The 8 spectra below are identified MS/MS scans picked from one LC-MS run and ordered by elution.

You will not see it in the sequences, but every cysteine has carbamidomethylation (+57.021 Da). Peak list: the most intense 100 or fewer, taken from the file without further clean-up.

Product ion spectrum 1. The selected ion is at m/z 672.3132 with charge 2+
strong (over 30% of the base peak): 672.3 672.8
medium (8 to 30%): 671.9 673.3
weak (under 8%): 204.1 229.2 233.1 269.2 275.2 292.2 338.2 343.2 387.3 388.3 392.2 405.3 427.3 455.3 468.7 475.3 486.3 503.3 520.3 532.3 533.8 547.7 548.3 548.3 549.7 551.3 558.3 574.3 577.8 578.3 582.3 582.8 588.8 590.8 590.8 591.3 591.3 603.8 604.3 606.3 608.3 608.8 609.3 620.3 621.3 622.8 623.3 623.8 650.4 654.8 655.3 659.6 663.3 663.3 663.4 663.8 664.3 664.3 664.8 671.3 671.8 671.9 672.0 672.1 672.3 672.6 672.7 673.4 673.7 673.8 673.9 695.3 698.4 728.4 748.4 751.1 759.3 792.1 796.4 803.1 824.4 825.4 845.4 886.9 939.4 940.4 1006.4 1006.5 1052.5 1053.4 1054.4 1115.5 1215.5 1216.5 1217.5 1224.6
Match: KYIDENQDRY - almost certain
Bonds covered: 6 of 9; Order not shown by the fragments: N6-D8, R9-Y10
Peak annotations: b2-NH3 = 275.2, b2 = 292.2, y2 = 338.2, b3-H2O = 387.3, b3-NH3 = 388.3, b3 = 405.3, b4-NH3 = 503.3, b4 = 520.3, y9^2 = 608.3, p-H2O^2 = 663.3, y5 = 695.3, y6 = 824.4, y6+i = 825.4, y7 = 939.4, y7+i = 940.4, b8 = 1006.4, y8 = 1052.5, y8+i = 1053.4, y9 = 1215.5, y9+i = 1216.5

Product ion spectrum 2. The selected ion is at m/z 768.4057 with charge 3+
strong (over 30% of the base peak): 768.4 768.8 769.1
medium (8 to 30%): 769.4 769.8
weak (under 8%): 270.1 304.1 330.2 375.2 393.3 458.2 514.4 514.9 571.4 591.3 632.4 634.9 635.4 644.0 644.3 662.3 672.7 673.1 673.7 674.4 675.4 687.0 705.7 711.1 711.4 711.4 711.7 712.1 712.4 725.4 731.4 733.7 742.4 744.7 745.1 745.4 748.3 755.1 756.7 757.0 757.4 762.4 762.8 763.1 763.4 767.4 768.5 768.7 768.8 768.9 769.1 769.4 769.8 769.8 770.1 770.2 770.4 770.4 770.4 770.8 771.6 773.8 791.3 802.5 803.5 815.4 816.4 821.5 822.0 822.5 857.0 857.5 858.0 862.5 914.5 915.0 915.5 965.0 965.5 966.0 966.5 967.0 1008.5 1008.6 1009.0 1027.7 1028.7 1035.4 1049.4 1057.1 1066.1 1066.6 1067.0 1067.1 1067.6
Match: ATDSTDAEEDKIPKKSSVRLL - almost certain
Bonds covered: 12 of 20; Order not shown by the fragments: E9-D10, K11-I12, P13-K14, S16-L21
Peak annotations: b3-H2O = 270.1, b4 = 375.2, b5-H2O = 458.2, b6 = 591.3, y11^2 = 634.9, b7-H2O = 644.3, b7 = 662.3, y18^3 = 673.1, y6 = 674.4, y6+i = 675.4, y19^3 = 711.4, y20^3 = 745.1, y13^2 = 757.0, p-H2O^3 = 762.4, b8 = 791.3, y7 = 802.5, y7+i = 803.5, b15^2 = 815.4, y14^2 = 821.5, y15^2 = 857.0, y16^2 = 914.5, y17^2 = 965.5, y18^2 = 1009.0, y9 = 1027.7, b10 = 1035.4, y19^2 = 1066.6

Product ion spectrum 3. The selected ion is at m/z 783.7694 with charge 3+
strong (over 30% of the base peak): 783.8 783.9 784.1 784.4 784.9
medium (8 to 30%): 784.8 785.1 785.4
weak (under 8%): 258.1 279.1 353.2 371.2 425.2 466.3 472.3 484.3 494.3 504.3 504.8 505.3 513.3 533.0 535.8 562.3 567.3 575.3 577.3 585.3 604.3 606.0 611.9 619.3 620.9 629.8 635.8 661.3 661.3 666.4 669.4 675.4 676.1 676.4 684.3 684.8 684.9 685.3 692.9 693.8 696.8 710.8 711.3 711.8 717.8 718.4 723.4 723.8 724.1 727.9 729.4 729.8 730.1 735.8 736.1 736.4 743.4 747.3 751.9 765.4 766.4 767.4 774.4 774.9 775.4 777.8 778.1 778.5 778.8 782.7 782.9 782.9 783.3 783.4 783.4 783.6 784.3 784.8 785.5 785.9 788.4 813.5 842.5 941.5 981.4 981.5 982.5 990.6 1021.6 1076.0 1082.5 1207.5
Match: GSPKVTKDGVTVAKSIDLKDKY - highly likely
Bonds covered: 10 of 21; Order not shown by the fragments: G1-S2, P3-K4, V5-D8, G9-T11, S15-D17, L18-K19, D20-K21
Peak annotations: b4-NH3 = 353.2, y3 = 425.2, b11^2 = 535.8, b12^2 = 585.3, b13^2 = 620.9, y5 = 666.4, b14^2 = 684.9, b21^3 = 723.8, y20^3 = 736.1, p-H2O^3 = 777.8, b8 = 813.5, y8 = 981.4, y18^2 = 990.6

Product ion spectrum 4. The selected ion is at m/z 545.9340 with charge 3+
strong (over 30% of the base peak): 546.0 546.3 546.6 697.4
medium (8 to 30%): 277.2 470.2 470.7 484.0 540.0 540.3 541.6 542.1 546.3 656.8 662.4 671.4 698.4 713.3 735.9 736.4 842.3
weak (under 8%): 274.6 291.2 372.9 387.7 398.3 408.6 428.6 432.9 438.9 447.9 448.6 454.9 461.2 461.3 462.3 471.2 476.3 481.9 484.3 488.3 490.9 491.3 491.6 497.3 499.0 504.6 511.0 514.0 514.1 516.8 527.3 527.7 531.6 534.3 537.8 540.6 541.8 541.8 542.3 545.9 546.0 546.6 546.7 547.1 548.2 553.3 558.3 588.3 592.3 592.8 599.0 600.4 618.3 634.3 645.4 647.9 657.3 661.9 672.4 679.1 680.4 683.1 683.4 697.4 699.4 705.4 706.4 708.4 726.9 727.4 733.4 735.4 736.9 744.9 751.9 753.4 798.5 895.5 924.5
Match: GLARIADPEHDHTGF - almost certain
Bonds covered: 8 of 14; Order not shown by the fragments: G1-R4, I5-A6, H10-D11, T13-G14
Peak annotations: b4 = 398.3, y4 = 461.2, y8^2 = 470.2, y9^2 = 527.7, p-H2O^3 = 540.0, b12^2 = 656.8, b7 = 697.4, y6 = 713.3, b14^2 = 735.9, y7 = 842.3

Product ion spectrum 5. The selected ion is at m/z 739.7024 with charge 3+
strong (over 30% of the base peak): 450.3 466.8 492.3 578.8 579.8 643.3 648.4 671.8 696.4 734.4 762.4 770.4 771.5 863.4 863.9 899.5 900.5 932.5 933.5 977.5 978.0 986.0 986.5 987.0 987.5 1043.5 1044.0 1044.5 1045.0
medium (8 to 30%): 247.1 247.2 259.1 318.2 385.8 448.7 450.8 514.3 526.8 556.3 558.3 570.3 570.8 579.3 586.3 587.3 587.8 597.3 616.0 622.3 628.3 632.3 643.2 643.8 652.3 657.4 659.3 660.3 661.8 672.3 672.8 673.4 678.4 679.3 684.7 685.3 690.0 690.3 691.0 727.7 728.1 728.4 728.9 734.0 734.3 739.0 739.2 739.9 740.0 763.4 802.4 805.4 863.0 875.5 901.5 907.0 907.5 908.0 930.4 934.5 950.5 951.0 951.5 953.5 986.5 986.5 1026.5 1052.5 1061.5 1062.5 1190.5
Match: KAIEQSIEQEEGLNRSSADL - almost certain
Bonds covered: 15 of 19; Order not shown by the fragments: K1-Q5
Peak annotations: y2 = 247.2, y3 = 318.2, b7^2 = 385.8, b8^2 = 450.3, y9^2 = 466.8, y5 = 492.3, b9^2 = 514.3, b5 = 570.3, b10^2 = 578.8, b11^2 = 643.3, y6 = 648.4, b6 = 657.4, b12^2 = 671.8, b19^3 = 696.4, b13^2 = 728.4, p-H2O^3 = 734.0, y7 = 762.4, y7+i = 763.4, b7 = 770.4, b15^2 = 863.4, y8 = 875.5, b8 = 899.5, b8+i = 900.5, b16^2 = 907.0, y9 = 932.5, y9+i = 933.5, b17^2 = 951.0, b18^2 = 986.0, b19^2 = 1044.0, y10 = 1061.5, y11 = 1190.5

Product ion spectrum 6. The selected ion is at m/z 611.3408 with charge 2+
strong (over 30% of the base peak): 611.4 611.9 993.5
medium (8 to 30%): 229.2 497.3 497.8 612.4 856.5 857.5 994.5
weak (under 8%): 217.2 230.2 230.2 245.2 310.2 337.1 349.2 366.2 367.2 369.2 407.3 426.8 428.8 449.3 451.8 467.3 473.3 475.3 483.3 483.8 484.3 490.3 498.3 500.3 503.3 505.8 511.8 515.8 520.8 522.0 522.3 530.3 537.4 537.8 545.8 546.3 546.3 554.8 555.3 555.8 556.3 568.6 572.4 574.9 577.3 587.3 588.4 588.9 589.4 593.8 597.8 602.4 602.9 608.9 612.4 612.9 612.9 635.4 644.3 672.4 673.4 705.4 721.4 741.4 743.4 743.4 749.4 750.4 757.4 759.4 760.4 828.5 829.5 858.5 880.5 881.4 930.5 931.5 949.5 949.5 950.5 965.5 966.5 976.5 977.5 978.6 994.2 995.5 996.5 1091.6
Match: LMGERLGVHPL - almost certain
Bonds covered: 7 of 10; Order not shown by the fragments: G3-R5, P10-L11
Peak annotations: y2 = 229.2, b2 = 245.2, y3 = 366.2, y3+i = 367.2, b9^2 = 497.3, y5 = 522.3, y10^2 = 554.8, p-H2O^2 = 602.4, y6 = 635.4, b7 = 757.4, a8 = 828.5, b8 = 856.5, b8+i = 857.5, a9 = 965.5, y9 = 977.5, y9+i = 978.6, b9 = 993.5

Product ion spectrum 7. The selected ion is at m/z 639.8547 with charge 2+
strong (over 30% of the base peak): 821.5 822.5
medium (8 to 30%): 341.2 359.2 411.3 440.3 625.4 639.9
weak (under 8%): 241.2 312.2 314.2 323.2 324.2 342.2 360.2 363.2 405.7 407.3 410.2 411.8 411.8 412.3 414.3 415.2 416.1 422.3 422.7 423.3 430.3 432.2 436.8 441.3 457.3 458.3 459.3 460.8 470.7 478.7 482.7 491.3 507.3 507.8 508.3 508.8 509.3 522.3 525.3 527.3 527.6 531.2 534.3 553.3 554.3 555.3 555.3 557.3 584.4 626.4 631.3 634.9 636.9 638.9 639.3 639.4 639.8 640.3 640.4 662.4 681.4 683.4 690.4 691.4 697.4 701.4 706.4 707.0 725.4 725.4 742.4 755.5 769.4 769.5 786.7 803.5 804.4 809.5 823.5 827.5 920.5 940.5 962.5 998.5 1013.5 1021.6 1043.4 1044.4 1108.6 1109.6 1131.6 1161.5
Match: AVSTVPVADGLHL - almost certain
Bonds covered: 6 of 12; Order not shown by the fragments: A1-V2, P6-V7, D9-L13
Peak annotations: b4-H2O = 341.2, b4 = 359.2, b4+i = 360.2, y8^2 = 411.3, y4-NH3 = 422.3, a5 = 430.3, b5-H2O = 440.3, y9^2 = 460.8, y5 = 554.3, y6 = 625.4, b8 = 725.4, y8 = 821.5, y8+i = 822.5, y10 = 1021.6, y11 = 1108.6, y11+i = 1109.6

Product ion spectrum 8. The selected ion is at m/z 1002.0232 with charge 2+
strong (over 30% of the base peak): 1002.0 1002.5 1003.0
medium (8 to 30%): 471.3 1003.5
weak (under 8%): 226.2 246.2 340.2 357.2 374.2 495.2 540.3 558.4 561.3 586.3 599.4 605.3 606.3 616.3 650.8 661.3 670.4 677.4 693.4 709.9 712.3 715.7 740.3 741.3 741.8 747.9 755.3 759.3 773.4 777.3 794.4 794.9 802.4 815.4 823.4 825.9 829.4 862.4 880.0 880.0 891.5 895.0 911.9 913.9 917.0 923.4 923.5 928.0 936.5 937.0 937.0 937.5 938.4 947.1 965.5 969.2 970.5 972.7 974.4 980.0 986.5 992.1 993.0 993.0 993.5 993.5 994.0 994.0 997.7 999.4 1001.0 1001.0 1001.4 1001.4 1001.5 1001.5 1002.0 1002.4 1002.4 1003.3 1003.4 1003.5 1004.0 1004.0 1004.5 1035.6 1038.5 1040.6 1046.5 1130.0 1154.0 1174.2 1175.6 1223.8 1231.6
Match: AKVFDEFKPLVEEPQNL - almost certain
Bonds covered: 6 of 16; Order not shown by the fragments: A1-D5, E6-K8, P9-L10, V11-E13, N16-L17
Peak annotations: y2 = 246.2, y3-NH3 = 357.2, y3 = 374.2, y4 = 471.3, b5 = 561.3, y6-NH3 = 712.3, y8-H2O = 923.5, b8 = 965.5, p-H2O^2 = 993.5, y9 = 1038.5, b10 = 1175.6

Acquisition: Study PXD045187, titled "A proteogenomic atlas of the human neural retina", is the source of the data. In terms of species, the sample is from Homo sapiens. Sample conditions: material: neural retina; clinical group: healthy (no visual impairment). The proteins had been digested by chymotrypsin. The data come from timsTOF Pro 2. Fragment tolerance: 0.5 m/z.